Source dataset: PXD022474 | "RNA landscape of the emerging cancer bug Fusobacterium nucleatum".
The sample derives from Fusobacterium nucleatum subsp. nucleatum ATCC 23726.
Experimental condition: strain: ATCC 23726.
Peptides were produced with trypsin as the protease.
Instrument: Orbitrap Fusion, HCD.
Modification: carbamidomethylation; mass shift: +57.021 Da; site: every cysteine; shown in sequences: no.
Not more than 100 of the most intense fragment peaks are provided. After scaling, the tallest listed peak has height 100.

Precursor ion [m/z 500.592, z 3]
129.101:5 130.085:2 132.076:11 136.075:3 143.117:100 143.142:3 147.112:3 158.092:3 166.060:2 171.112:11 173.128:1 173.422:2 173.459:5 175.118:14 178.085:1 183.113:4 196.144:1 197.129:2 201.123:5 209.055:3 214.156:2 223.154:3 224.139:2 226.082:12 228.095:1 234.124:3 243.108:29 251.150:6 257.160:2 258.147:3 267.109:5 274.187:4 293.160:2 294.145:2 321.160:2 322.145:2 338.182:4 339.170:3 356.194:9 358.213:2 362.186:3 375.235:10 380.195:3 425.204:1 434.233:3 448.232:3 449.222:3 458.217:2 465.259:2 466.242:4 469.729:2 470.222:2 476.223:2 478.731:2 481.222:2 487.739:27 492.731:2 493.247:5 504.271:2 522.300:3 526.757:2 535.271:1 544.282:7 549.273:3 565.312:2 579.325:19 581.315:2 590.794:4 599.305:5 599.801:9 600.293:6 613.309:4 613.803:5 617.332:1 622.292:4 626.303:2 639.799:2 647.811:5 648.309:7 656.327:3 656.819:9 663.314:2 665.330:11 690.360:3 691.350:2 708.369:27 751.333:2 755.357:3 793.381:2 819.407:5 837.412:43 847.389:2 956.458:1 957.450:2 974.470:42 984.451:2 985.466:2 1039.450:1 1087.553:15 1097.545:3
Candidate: GINQLHEEGFTVR [99%]
PTMs: none
Intensity explained: 71%
Protein: ATPase, AAA family (spoVK, D5RFJ7)
Residues: 351-363
Taxon: Fusobacterium nucleatum
Precursor neutral mass: 1498.754 Da
Ions assigned:
143.12	a2
158.09	y1-NH3
171.11	b2
173.13	int(TV-CO)
175.12	y1
183.11	int(TV-H2O)
201.12	int(TV)
223.15	int(LH-CO)
243.11	int(NQ)
251.15	int(LH)
257.16	a3
267.11	int(HE)
274.19	y2
356.19	int(INQ)
358.21	y3-NH3
375.24	y3
380.20	int(LHE)
478.73	y8-H2O++
481.22	b9-NH3++
487.74	y8++
522.30	y4
535.27	y9-H2O++
544.28	y9++
579.33	y5
599.31	y10-H2O++
599.80	y10-NH3++
656.33	y11-H2O++
656.82	y11-NH3++
665.33	y11++
690.36	y6-H2O
691.35	y6-NH3
708.37	y6
819.41	y7-H2O
837.41	y7
956.46	y8-H2O
957.45	y8-NH3
974.47	y8
1087.55	y9